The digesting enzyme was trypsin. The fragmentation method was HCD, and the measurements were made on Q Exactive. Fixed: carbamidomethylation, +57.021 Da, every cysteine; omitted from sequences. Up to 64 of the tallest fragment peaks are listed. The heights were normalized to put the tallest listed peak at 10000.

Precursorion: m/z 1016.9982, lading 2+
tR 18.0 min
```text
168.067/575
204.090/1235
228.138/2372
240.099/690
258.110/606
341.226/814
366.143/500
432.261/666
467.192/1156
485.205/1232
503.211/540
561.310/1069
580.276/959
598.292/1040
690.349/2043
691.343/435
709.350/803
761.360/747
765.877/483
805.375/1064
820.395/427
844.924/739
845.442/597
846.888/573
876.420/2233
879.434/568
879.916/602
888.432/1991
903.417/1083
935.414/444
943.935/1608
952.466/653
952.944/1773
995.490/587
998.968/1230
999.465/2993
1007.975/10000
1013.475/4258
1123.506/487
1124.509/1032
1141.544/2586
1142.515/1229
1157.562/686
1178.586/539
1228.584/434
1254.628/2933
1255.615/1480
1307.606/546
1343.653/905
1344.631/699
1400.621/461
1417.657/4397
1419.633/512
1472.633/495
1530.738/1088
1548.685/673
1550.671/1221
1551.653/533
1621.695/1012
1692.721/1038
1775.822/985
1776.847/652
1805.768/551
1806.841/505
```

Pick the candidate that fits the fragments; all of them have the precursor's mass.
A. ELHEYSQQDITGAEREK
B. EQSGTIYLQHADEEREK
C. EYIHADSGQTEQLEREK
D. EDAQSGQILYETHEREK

Which one? B, EQSGTIYLQHADEEREK. Count of matched b and y ions: 5 for A, 21 for B, 4 for C and 4 for D.

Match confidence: confident
Peak identities:
240.099 b2-H2O
258.110 b2
432.261 y3
485.205 b5-H2O
503.211 b5
561.310 y4
598.292 b6-H2O
690.349 y5
709.350 y11++
761.360 b7-H2O
765.877 y12++
805.375 y6
844.924 y14++
876.420 y7
879.434 y15-H2O++
879.916 y15-NH3++
888.432 y15++
935.414 b16-NH3++
943.935 b16++
952.466 y16++
1007.975 precursor-H2O++
1013.475 y8
1123.506 y9-H2O
1124.509 y9-NH3
1141.544 y9
1157.562 b10
1228.584 b11
1254.628 y10
1343.653 b12
1400.621 y11-NH3
1417.657 y11
1530.738 y12
1775.822 y15